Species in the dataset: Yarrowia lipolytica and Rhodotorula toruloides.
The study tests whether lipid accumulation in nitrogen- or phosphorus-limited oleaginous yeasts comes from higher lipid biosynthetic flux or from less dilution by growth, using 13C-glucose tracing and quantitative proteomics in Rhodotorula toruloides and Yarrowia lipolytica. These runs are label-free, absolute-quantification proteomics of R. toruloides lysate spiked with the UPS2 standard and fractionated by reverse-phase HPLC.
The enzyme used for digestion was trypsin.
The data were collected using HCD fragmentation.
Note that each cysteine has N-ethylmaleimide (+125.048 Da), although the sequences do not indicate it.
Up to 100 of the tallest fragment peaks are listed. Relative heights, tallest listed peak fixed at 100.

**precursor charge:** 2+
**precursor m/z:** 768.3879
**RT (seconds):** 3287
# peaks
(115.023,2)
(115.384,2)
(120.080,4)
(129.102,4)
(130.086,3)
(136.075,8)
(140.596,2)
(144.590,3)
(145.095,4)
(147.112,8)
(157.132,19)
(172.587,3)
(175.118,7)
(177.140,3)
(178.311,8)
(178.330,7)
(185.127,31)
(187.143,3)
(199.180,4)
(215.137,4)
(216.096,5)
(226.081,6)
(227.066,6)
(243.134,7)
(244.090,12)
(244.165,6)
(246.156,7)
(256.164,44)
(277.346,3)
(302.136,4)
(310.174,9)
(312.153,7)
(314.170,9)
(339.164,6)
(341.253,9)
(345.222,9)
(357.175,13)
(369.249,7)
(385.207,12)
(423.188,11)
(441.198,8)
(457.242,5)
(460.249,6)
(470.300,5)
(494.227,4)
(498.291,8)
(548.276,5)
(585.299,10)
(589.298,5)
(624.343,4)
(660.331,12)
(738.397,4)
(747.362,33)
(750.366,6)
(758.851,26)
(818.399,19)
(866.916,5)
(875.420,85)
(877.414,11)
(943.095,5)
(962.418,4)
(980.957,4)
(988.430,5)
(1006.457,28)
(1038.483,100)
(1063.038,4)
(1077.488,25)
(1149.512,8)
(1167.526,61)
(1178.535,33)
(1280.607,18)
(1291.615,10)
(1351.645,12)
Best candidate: ALALEYGASAEDVAR, probability 99%
Modifications: none | Elemental formula: C66H106N18O24 | Precursor error: -1.0 ppm | Share of listed intensity explained: 59% | Bond coverage: 13 of 14 | Neutral mass: 1534.761 Da | Peptide ends: one end was not made by the enzyme
Peak labels:
136.075,immonium Y
157.132,a2
175.118,y1
185.127,b2
215.137,internal-LE-28
216.096,internal-GAS
243.134,internal-LE
246.156,y2
256.164,b3
314.170,internal-ALE
341.253,a4
345.222,y3
369.249,b4
460.249,y4
498.291,b5
589.298,y5
660.331,y6
747.362,y7
818.399,y8
875.420,y9
1038.483,y10
1149.512,y11-18
1167.526,y11
1280.607,y12
1351.645,y13